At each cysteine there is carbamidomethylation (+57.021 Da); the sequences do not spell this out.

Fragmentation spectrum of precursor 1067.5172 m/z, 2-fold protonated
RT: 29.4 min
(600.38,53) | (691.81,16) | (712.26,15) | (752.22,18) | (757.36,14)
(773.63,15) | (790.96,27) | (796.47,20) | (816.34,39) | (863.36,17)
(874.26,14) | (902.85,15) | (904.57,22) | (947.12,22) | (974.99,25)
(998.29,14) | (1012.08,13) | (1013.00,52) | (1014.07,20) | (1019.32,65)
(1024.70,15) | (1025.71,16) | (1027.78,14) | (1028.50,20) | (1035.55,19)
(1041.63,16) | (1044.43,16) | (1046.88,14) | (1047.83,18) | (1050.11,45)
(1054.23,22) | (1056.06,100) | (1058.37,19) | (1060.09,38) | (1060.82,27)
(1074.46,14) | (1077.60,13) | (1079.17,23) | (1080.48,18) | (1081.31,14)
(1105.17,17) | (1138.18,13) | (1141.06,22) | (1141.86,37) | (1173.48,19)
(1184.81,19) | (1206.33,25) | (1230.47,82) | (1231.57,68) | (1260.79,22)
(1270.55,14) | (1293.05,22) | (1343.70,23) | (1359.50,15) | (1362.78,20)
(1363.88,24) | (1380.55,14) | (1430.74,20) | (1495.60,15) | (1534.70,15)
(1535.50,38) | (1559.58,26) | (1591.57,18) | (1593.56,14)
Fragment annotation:
* 1230.47 = y11
* 1231.57 = y11 M+1
* 600.38 = y5
* 816.34 = y7
* 1060.09 = y9
* 1559.58 = y14
* 1343.70 = y12
* 947.12 = y17^2
* 904.57 = b8
* 1430.74 = y13
* 1173.48 = y10
* 1058.37 = precursor-H2O^2
* 1534.70 = b14
* 1074.46 = b10
Match: IQSM[Oxidation]VESIGLDEDTPIENK (99%)
Elemental formula: C89H148N22O36S
Mass error: +2.4 ppm
Explained intensity: 29%
Cleavages seen: 9 of 18
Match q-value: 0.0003
Source protein: Protein translocase subunit SecA (secA, A0ABT5UN56)
Protein positions: 569-587
Order not fixed by the main ion series: I1-Q2, S3-V5, D11-E12, D13-T14, P15-K19

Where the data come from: The sample derives from Eubacterium limosum. Recorded for this sample: strain: ATCC 8486; genome: CP019962.1; material: cells; treatment: gamma-butyrobetaine as growth substrate; dose: 50 mM; medium: defined anaerobic low salt medium. Digestion protease: trypsin. Measurements were performed with Orbitrap Fusion as the instrument. The fragment scans are low resolution (about ±0.5 m/z).